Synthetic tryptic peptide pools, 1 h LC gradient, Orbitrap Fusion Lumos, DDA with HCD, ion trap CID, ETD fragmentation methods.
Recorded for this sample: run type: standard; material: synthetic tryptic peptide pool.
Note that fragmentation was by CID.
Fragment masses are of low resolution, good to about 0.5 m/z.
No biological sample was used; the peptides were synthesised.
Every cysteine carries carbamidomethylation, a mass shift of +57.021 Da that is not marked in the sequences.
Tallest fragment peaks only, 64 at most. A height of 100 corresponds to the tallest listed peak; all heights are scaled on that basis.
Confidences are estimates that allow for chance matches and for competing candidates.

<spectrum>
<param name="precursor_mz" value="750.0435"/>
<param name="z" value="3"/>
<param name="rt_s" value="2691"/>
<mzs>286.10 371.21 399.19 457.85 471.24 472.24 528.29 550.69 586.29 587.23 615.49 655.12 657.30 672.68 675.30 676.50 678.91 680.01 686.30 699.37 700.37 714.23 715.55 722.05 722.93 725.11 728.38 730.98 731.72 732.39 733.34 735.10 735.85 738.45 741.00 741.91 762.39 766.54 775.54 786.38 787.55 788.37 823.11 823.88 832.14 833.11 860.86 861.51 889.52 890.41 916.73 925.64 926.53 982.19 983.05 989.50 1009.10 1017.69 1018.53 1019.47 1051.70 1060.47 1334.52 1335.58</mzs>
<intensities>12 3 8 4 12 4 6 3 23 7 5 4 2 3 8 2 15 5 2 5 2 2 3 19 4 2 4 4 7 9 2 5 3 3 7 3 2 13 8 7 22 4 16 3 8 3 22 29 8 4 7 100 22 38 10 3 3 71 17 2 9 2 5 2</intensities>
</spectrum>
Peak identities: y4 (471.24) | y5 (586.29) | y6 (699.37) | y7 (786.38) | y8(2+) (457.85) | y9(2+) (550.69) | y10(2+) (615.49) | y13(2+) (787.55) | y14(2+) (860.86) | y15(2+) (925.64) | y16(2+) (982.19) | y17(2+) (1017.69) | y17(3+) (678.91) | b3 (286.10) | b4 (399.19) | b5 (528.29) | b6 (675.30) | b7 (762.39) | b11 (1334.52) | b12(2+) (731.72) | b13(2+) (775.54) | b14(2+) (832.14) | b15(2+) (889.52) | b18(2+) (1051.70) | b6-18 (657.30) | b13-18(2+) (766.54) | b14-18(2+) (823.11) | a4 (371.21) | y4+i (472.24) | y5+i (587.23) | b6+i (676.50) | y6+i (700.37) | b11+i (1335.58)
Peptide call: DVAIEFSQEEWKSLDPVQK
Confidence: very high, 99%
Mods: none
Chemical formula: C101H154N24O34
Calculated mass: 2247.1059 Da
Cleavages seen: 14 of 18
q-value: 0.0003
Measured neutral mass: 2247.109 Da
Residues whose order the peaks leave open: D1-V2, Q8-E9, P16-Q18